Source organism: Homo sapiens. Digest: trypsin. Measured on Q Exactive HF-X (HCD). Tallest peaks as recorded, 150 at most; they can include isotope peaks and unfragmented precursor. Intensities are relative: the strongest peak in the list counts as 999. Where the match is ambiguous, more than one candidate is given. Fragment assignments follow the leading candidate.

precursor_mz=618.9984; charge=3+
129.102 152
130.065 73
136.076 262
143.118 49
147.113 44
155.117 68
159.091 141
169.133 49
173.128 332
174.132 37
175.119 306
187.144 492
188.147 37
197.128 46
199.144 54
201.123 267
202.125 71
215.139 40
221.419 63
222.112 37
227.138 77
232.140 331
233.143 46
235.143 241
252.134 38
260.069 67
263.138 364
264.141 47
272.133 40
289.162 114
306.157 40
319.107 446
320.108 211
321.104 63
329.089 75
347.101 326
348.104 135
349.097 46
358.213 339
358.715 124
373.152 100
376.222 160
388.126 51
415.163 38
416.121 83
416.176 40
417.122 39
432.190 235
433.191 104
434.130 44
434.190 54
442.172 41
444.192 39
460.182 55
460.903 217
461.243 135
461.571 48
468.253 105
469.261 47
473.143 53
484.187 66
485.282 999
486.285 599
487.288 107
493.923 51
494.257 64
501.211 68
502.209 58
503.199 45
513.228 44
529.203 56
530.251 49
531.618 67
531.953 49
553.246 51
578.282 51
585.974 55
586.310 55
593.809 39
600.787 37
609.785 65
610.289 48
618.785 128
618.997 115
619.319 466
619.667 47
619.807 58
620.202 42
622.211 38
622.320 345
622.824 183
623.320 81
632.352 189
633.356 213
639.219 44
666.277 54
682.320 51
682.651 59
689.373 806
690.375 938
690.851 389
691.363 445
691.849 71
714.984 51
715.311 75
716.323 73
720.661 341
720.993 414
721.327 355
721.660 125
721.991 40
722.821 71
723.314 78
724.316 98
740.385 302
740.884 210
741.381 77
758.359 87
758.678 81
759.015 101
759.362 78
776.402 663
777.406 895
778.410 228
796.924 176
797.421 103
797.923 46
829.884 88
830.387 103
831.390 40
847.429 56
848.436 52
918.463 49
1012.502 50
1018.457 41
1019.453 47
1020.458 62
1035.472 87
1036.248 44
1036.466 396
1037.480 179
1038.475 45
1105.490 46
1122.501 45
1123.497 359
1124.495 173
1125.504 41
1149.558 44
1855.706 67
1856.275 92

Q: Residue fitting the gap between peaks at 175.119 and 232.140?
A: The separation is 57.021, consistent with glycine (G) at residue mass 57.021.

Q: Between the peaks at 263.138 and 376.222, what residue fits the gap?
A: Difference 113.084, in line with leucine or isoleucine (L/I) (residue mass 113.084).

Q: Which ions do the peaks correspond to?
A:
m/z 175.12: y1
m/z 232.14: y2
m/z 358.21: y6++
m/z 593.81: y10++
m/z 622.32: y11++
m/z 690.85: y12++
m/z 740.39: y13++
m/z 493.92: y13+++
m/z 796.92: y14++
m/z 531.62: y14+++
m/z 585.97: y15+++
m/z 263.14: b2
m/z 376.22: b3
m/z 235.14: a2
m/z 619.00: p+++
m/z 136.08: imm Y
m/z 233.14: y2 13C
m/z 264.14: b2 13C
m/z 358.72: y6++ 13C
m/z 494.26: y13+++ 13C
m/z 531.95: y14+++ 13C
m/z 586.31: y15+++ 13C
m/z 622.82: y11++ 13C
m/z 740.88: y13++ 13C
m/z 741.38: y13++ 13C2
m/z 797.42: y14++ 13C
m/z 797.92: y14++ 13C2

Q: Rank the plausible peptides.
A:
  VYIVHGVQEDLRVDGR	0.99